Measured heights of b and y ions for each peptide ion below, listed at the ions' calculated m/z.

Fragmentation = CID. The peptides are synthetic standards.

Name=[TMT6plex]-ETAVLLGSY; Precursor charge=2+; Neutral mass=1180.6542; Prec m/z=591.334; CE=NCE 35
MZ,norm. int.,assignment
182.081,8,y1
269.113,12,y2
326.135,35,y3
439.219,21,y4
531.298,8,b3
552.303,21,y5
630.366,29,b4
651.371,2,y6
743.450,46,b5
856.534,100,b6
913.556,27,b7
1000.588,6,b8

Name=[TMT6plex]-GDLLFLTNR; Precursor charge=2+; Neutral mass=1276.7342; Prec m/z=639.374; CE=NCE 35
MZ,norm. int.,assignment
287.192,6,b1
289.162,3,y2
390.210,6,y3
402.219,87,b2
503.294,12,y4
515.303,24,b3
628.387,56,b4
650.362,16,y5
763.446,16,y6
775.455,68,b5
876.530,100,y7
888.539,50,b6
989.587,18,b7
991.557,7,y8
1103.630,22,b8

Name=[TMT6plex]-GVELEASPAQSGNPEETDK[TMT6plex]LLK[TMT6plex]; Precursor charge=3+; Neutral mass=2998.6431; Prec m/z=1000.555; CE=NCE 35
MZ,norm. int.,assignment
287.192,2,b1
376.276,22,y1
386.260,9,b2
480.355,100,y4++
489.360,14,y2
515.303,34,b3
537.868,5,y5++
588.392,17,y6++
602.444,13,y3
628.387,25,b4
652.913,15,y7++
717.434,2,y8++
757.429,72,b5
765.961,100,y9++
822.982,14,y10++
828.466,53,b6
851.493,27,y11++
895.009,22,y12++
915.498,89,b7
959.038,8,y13++
959.702,32,y4
1012.551,2,b8
1043.083,63,y15++
1074.729,10,y5
1083.588,16,b9
1086.599,51,y16++
1122.118,31,y17++
1175.776,19,y6
1186.639,15,y18++
1199.611,23,b19++
1211.647,21,b10
1243.181,42,y19++
1256.153,17,b20++
1298.679,21,b11
1304.819,17,y7
1307.702,23,y20++
1312.695,63,b21++
1355.700,7,b12
1357.237,7,y21++
1433.862,5,y8
1469.743,41,b13
1530.914,38,y9
1644.957,3,y10
1695.839,7,b15
1701.979,6,y11
1789.011,8,y12
1824.881,6,b16
1925.929,1,b17

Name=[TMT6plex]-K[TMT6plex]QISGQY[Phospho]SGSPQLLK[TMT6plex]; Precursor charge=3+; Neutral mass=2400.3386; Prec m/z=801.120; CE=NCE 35
MZ,norm. int.,assignment
294.218,2,b1++
301.726,4,y3++
358.247,12,b2++
376.276,45,y1
414.281,32,y5++
457.797,4,y6++
458.305,16,b4++
486.308,2,y7++
486.816,11,b5++
489.360,35,y2
529.824,5,y8++
550.845,28,b6++
587.428,14,b1
602.444,34,y3
651.339,3,y9++
672.360,27,b7++
715.487,22,b2
730.502,21,y4
743.879,9,y11++
744.387,24,b9++
787.395,16,y12++
827.555,100,y5
828.571,44,b3
836.429,9,b11++
900.458,29,b12++
907.966,3,y14++
914.587,15,y6
915.603,12,b4
957.000,30,b13++
971.609,19,y7
972.624,13,b5
1013.542,27,b14++
1058.641,15,y8
1100.683,6,b6
1301.670,4,y9
1343.713,2,b7
1486.750,5,y11
1487.766,4,b9
1573.782,4,y12
1574.798,5,b10
1686.867,2,y13
1799.909,1,b12

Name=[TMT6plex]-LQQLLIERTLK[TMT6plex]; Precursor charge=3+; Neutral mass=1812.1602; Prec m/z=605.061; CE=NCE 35
MZ,norm. int.,assignment
188.642,2,y1++
343.254,18,b1
373.758,72,y4++
376.276,48,y1
438.279,6,y5++
471.313,16,b2
489.360,34,y2
494.821,10,y6++
551.363,11,y7++
590.407,100,y3
612.387,13,b8++
662.911,15,b9++
671.935,10,y9++
712.456,38,b4
719.453,15,b10++
735.964,74,y10++
746.509,3,y4
825.540,45,b5
875.551,3,y5
938.624,21,b6
988.635,3,y6
1067.666,29,b7
1101.719,2,y7

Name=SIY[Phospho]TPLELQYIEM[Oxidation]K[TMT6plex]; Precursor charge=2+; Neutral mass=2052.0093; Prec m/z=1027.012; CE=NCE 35
MZ,norm. int.,assignment
376.276,64,y1
444.153,21,b3
523.311,15,y2
545.201,39,b4
585.326,4,y7++
642.253,9,b5
649.847,4,y8++
652.354,77,y3
706.389,6,y9++
755.338,98,b6
765.438,63,y4
805.439,48,y11++
884.380,37,b7
926.954,36,y12++
928.501,100,y5
983.496,76,y13++
997.464,97,b8
1056.560,77,y6
1125.523,32,b9
1169.644,79,y7
1288.586,20,b10
1298.686,63,y8
1401.670,25,b11
1411.770,10,y9
1508.823,83,y10
1530.713,8,b12
1609.871,16,y11
1677.748,17,b13

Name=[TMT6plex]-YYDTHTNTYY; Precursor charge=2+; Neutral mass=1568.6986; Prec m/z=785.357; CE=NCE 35
MZ,norm. int.,assignment
345.145,3,y2
393.234,1,b1
446.192,1,y3
455.219,5,b5++
505.743,9,b6++
556.297,3,b2
560.235,1,y4
562.764,33,b7++
613.288,71,b8++
661.283,4,y5
671.324,100,b3
694.820,40,b9++
772.371,7,b4
798.342,3,y6
899.389,27,y7
909.430,24,b5
1010.478,13,b6
1124.521,4,b7
1225.569,1,b8

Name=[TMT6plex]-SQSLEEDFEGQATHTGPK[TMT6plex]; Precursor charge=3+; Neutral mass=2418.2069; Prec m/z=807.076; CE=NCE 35
MZ,norm. int.,assignment
316.202,2,y4++
317.202,4,b1
376.276,57,y1
384.732,10,y5++
435.256,8,y6++
445.261,8,b2
470.774,8,y7++
473.328,45,y2
530.350,82,y3
532.293,14,b3
534.804,6,y8++
563.314,31,y9++
627.836,8,y10++
631.398,100,y4
645.377,20,b4
701.370,29,y11++
758.883,18,y12++
768.457,55,y5
823.405,8,y13++
869.504,31,y6
887.926,6,y14++
894.916,22,b14++
903.462,39,b6
940.541,16,y7
944.468,12,y15++
945.439,59,b15++
973.950,14,b16++
987.984,4,y16++
1018.489,65,b7
1022.477,31,b17++
1052.013,6,y17++
1068.600,4,y8
1125.621,10,y9
1165.557,12,b8
1254.664,2,y10
1294.600,29,b9
1351.621,10,b10
1479.680,8,b11
1550.717,12,b12
1651.765,12,b13